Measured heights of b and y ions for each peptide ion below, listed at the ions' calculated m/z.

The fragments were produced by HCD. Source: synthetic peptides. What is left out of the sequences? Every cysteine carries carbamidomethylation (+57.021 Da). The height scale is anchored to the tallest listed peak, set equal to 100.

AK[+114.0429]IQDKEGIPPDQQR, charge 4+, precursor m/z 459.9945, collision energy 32
175.119[13%] y1
303.178[6%] y2
314.182[12%] b2
322.162[6%] y5++
370.688[41%] y6++
427.266[8%] b3
431.236[40%] y3
464.248[2%] b7++
492.759[13%] b8++
546.263[33%] y4
549.301[9%] b9++
555.325[3%] b4
643.316[100%] y5
670.352[5%] b5
740.369[12%] y6
798.447[4%] b6
927.489[4%] b7
984.511[22%] b8
1097.595[3%] b9

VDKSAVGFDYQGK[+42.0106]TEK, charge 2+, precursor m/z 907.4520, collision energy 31
147.113[7%] y1
276.155[4%] y2
343.198[5%] b3
377.203[8%] y3
430.230[17%] b4
501.267[30%] b5
547.309[4%] y4
600.335[28%] b6
604.330[32%] y5
657.357[4%] b7
732.389[6%] y6
800.404[29%] y14++
857.918[5%] y15++
895.452[27%] y7
1010.479[24%] y8
1157.547[22%] y9
1214.569[100%] y10
1313.637[42%] y11
1384.674[20%] y12
1471.706[28%] y13

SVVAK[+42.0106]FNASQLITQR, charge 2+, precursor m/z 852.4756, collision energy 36
175.119[26%] y1
187.108[52%] b2
286.176[32%] b3
303.178[10%] y2
357.213[12%] b4
404.225[46%] y3
517.309[18%] y4
527.319[4%] b5
630.393[16%] y5
758.452[12%] y6
845.484[38%] y7
859.467[2%] b8
916.521[33%] y8
1030.564[69%] y9
1177.632[100%] y10
1347.738[31%] y11
1418.775[31%] y12
1517.844[5%] y13

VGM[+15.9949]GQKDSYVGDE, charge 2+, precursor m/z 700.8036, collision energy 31
148.060[100%] y1
157.097[11%] b2
263.087[62%] y2
304.133[14%] b3
320.109[49%] y3
361.154[3%] b4
410.187[3%] b8++
419.177[33%] y4
489.213[14%] b5
491.719[16%] b9++
541.253[6%] b10++
549.241[2%] y10++
617.308[10%] b6
627.277[10%] b12++
732.334[7%] b7
819.367[21%] b8
912.395[9%] y8
982.430[77%] b9
1040.453[5%] y9
1081.498[35%] b10
1097.475[15%] y10
1138.520[8%] b11
1253.547[5%] b12
1301.531[3%] y12

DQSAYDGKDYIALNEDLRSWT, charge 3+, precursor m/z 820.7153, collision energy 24
120.066[17%] y1
244.093[83%] b2
331.125[33%] b3
662.362[17%] y5
664.294[33%] b12++
777.389[50%] y6
906.432[33%] y7
948.460[33%] y16++
1020.474[100%] y8
1029.992[67%] y17++
1034.484[33%] b18++
1065.510[17%] y18++
1078.000[50%] b19++
1109.027[83%] y19++
1133.559[33%] y9
1143.459[33%] b10
1171.040[33%] b20++
1204.596[33%] y10
1256.543[17%] b11
1327.580[33%] b12